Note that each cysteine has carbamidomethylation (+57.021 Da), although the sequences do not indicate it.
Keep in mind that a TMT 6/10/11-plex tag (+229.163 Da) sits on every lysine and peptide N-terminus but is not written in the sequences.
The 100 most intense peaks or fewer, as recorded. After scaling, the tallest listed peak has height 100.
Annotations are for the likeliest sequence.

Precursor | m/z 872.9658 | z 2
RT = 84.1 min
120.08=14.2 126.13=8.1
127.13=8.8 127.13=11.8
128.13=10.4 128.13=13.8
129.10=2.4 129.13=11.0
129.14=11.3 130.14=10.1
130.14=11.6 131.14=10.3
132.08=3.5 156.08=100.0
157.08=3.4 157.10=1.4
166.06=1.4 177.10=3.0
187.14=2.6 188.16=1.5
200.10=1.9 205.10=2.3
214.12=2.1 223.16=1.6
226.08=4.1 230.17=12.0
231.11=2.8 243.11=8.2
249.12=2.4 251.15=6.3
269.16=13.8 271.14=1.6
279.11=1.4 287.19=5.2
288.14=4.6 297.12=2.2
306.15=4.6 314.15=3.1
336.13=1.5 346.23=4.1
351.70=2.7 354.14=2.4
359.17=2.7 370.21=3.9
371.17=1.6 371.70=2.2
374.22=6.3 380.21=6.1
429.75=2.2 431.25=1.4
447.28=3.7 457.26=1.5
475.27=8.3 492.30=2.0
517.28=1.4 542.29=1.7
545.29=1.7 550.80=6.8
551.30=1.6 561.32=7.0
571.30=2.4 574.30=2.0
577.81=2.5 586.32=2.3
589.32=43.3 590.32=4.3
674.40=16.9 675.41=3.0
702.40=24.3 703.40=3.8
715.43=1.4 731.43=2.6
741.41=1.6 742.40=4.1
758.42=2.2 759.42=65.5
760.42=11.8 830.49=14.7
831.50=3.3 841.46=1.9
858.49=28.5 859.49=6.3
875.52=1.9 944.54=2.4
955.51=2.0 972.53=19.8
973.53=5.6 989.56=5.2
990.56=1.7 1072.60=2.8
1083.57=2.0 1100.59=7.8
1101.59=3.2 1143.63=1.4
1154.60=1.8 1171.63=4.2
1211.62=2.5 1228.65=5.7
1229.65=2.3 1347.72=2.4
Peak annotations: 156.08 is y1 +H; 269.16 is y2 +L; 370.21 is y3 +T; 517.28 is y4 +F; 574.30 is y5 +G; 287.19 is b1 +G; 374.22 is b2 +S; 475.27 is b3 +T; 589.32 is b4 +N; 702.40 is b5 +L; 759.42 is b6 +G; 858.49 is b7 +V; 972.53 is b8 +N; 1100.59 is b9 +Q; 1171.63 is b10 +A; 1228.65 is b11 +G; 251.15 is y2-18; 457.26 is b3-18; 571.30 is b4-18; 741.41 is b6-18; 742.40 is b6-17; 841.46 is b7-17; 955.51 is b8-17; 1083.57 is b9-17; 1154.60 is b10-17; 1211.62 is b11-17; 346.23 is a2; 447.28 is a3; 561.32 is a4; 674.40 is a5; 731.43 is a6; 830.49 is a7; 944.54 is a8; 1072.60 is a9; 1143.63 is a10; 129.10 is int GV-28; 157.10 is int GV; 177.10 is int GF-28; 200.10 is int QA; 205.10 is int GF; 214.12 is int VN; 231.11 is int FT-18; 243.11 is int NQ; 249.12 is int FT; 271.14 is int GVN; 288.14 is int GFT-18; 306.15 is int GFT; 314.15 is int NQA; 371.17 is int NQAG; 120.08 is immonium F; 230.17 is cleaved tag; 126.13 is tag reporter; 127.13 is tag reporter; 127.13 is tag reporter; 128.13 is tag reporter; 128.13 is tag reporter; 129.13 is tag reporter; 129.14 is tag reporter; 130.14 is tag reporter; 130.14 is tag reporter; 131.14 is tag reporter; 157.08 is y1+i; 590.32 is b4+i; 675.41 is a5+i; 703.40 is b5+i; 760.42 is b6+i; 831.50 is a7+i; 859.49 is b7+i; 973.53 is b8+i; 1101.59 is b9+i; 1229.65 is b11+i
Assignment: GSTNLGVNQAGFTLH
Probability: 99%
Alternative assignments: -
PTMs: only the fixed ones
Chemical formula: C73[13C]4H122N21[15N]O24
Precursor mass error: +3.6 ppm
Intensity explained: 90%
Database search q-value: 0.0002
Taxon: Mus musculus
Precursor neutral mass: 1743.917 Da
Peptide ends: one end was not made by the enzyme

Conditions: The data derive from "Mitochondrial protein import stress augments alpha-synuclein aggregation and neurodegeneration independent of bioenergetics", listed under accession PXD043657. Derived from Mus musculus. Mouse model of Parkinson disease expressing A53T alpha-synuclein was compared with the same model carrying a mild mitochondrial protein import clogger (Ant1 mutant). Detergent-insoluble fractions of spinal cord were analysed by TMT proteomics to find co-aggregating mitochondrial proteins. Recorded for this sample: material: spinal cord, Triton X-100 insoluble fraction; extract: 0.5% Triton X-100 insoluble fraction. The proteins were cleaved with trypsin. Data acquired on Orbitrap Fusion Lumos.